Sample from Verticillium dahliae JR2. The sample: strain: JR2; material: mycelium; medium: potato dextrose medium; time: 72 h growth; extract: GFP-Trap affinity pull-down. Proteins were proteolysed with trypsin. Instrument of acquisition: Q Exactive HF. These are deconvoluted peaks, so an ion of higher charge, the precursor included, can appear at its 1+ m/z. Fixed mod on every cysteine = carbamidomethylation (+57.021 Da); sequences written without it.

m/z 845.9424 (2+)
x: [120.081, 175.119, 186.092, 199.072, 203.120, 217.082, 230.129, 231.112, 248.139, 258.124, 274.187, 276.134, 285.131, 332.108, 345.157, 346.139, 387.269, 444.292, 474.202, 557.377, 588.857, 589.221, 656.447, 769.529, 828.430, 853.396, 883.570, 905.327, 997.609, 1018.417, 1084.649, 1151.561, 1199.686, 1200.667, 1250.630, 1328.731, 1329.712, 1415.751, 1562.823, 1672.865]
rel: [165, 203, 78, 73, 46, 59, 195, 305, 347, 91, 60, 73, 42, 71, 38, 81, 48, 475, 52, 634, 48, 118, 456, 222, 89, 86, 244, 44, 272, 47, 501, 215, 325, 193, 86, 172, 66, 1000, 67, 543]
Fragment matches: 175.119 = y1, 274.187 = y2, 387.269 = y3, 444.292 = y4, 557.377 = y5, 656.447 = y6, 769.529 = y7, 883.570 = y8, 997.609 = y9, 1084.649 = y10, 1199.686 = y11, 1328.731 = y12, 1415.751 = y13, 1562.823 = y14, 276.134 = b2, 258.124 = b2-H2O, 345.157 = b3-H2O, 346.139 = b3-NH3, 474.202 = b4-H2O, 589.221 = b5-H2O, 905.327 = b8-NH3, 1018.417 = b9-NH3, 248.139 = a2, 199.072 = int SE-H2O, 217.082 = int SE, 332.108 = int SED, 120.081 = F immonium
First choice: QFSEDSNNLVLGLVR
Conf.: high
PTMs: none
Molecular formula: C73H119N21O25
Theoretical neutral mass: 1689.8686 Da
Error: +1.0 ppm
Explained intensity: 75%
Backbone bonds with an ion: 14 of 14
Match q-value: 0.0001
From protein: Short chain dehydrogenase (BJF96_g1729, A0A2J8F3Z6)
Position in protein: 20-34
Species: Verticillium dahliae
Observed mass: 1689.870 Da